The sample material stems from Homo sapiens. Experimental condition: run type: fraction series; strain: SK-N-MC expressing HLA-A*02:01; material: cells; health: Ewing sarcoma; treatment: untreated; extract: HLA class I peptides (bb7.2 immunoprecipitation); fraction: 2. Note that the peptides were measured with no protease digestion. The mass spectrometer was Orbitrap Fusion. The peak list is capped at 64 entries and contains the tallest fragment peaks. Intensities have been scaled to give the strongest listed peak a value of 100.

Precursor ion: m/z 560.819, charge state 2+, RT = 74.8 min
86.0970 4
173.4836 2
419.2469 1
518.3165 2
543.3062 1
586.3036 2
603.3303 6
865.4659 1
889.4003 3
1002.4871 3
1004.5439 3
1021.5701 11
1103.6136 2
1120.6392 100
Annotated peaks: 518.3165: y4; 603.3303: b5; 586.3036: b5-NH3; 86.0970: imm L/I
Call: RLAFDIMRV 0.60; alternatively something unlisted 0.40
Observed mass: 1119.623 Da